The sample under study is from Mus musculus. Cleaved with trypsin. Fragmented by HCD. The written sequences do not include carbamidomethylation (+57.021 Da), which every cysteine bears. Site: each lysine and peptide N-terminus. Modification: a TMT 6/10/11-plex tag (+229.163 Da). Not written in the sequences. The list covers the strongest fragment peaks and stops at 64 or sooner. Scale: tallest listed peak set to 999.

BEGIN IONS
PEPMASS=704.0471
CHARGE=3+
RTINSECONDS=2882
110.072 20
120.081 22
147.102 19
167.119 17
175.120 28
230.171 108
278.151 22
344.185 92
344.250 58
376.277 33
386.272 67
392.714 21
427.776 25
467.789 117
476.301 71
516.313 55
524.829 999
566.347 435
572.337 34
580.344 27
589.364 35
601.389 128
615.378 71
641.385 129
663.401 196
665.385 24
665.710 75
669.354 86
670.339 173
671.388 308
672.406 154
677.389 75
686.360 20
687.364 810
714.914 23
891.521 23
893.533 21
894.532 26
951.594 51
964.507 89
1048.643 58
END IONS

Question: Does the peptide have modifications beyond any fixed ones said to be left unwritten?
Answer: Yes, phosphorylation on T7.

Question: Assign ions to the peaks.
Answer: [(230.171, "intact tag"), (344.185, "b4^2+"), (376.277, "y1"), (386.272, "b1"), (392.714, "b5^2+"), (427.776, "y5^2+"), (467.789, "y6-17^2+"), (476.301, "y6^2+"), (516.313, "y7-17^2+"), (524.829, "y7^2+"), (566.347, "y8-98^2+"), (572.337, "b3"), (601.389, "y3"), (663.401, "y10-98^2+"), (669.354, "b4-18"), (670.339, "b4-17"), (671.388, "p-98^3+"), (687.364, "b4"), (951.594, "y6"), (964.507, "b7-98"), (1048.643, "y7")]

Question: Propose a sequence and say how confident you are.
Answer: RGEDPPT[Phospho]PPPRPQK
Chance of being right: 99%

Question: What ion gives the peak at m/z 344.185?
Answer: m/z 344.185 represents b4^2+, namely the first 4 residues (RGED), charge 2+.

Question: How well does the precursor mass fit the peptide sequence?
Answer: Calculated m/z: 704.0452; error: +2.7 ppm.